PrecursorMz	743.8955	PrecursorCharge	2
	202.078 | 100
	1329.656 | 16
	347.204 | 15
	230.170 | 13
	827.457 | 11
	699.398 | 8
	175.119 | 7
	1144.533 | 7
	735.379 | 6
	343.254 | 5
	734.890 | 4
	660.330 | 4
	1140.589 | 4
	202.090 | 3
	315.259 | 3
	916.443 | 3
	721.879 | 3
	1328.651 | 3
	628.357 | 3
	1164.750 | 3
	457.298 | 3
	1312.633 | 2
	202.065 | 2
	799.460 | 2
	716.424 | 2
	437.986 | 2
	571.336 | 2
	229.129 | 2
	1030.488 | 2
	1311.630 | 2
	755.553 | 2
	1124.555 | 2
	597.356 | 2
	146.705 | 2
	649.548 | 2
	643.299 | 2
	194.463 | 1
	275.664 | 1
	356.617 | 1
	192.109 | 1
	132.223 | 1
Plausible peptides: {"(tmt)-LNNGAQPTDTAR": "confident, 99%"}
Theoretical neutral mass: 1485.7739 Da
Precursor mass error: +1.7 ppm
Backbone bonds with an ion: 8 of 11
Termini: one end was not made by the enzyme
Order taken from the database: P7-D9, T10-A11
Peak annotations:
y3 347.20
whole tag 230.17
b6 827.46
b5 699.40
y1 175.12
y11 1144.53
precursor-NH3^2 735.38
b1 343.25
precursor-H2O^2 734.89
y6 660.33
b9 1140.59
a1 315.26
y9 916.44
b4 628.36
b2 457.30
a6 799.46
b3 571.34
y2-NH3 229.13
y10 1030.49
y6-NH3 643.30

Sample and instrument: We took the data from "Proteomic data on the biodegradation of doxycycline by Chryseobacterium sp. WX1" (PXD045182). Source species: Chryseobacterium sp. P567. Protein digestion was performed with trypsin. For these measurements the instrument was Orbitrap Exploris 480 and fragmentation was done by HCD.